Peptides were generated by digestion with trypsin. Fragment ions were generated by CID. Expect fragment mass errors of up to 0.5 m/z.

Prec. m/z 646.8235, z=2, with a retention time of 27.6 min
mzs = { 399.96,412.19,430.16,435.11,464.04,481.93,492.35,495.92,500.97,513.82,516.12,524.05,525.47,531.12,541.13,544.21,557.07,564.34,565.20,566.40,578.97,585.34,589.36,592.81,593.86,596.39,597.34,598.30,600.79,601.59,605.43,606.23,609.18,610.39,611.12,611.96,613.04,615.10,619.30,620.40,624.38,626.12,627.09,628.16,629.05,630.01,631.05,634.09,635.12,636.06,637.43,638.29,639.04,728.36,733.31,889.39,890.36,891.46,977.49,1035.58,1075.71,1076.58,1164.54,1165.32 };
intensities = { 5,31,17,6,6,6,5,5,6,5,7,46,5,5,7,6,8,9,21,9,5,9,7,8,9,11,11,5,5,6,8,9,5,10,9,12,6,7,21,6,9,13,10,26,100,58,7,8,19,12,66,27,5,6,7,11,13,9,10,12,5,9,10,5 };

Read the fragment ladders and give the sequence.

Neutral mass 1291.632 Da (precursor m/z 646.8235, 2+).

We read the y series from the C-terminus, starting from water plus a proton (19.018):
y? 464.04: +445.02 = a gap, left open
y? 565.20: +101.16 = T
y? 1035.58: +470.38 = a gap, left open
y? 1164.54: +128.96 = E
Going from the last y ion to the whole peptide (MH+): 128.10 = K/Q

For the b series, read from the N-terminus and start from a proton (1.007):
b? 516.12: +515.11 = a gap, left open
b? 629.05: +112.93 = L/I
b? 728.36: +99.31 = V

Between the cleavages of b 516.12 and y 1035.58, by the precursor mass: 258.05 = perhaps E + E

So far the sequence reads (K/Q)E<258.05>LVT<445.02>, with masses in place of the unread parts. Read L as L or I.

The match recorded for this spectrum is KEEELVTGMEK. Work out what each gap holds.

EE weighs 258.085, for the gap of 258.05.
GMEK weighs 445.200, for the gap of 445.02.
The whole peptide comes to 1291.633 Da, against 1291.632 measured.

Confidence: high
Identified fragments: 464.04 = y4, 565.20 = y5, 1035.58 = y9, 1164.54 = y10, 516.12 = b4, 629.05 = b5, 728.36 = b6, 889.39 = y8-NH3, 637.43 = precursor-H2O++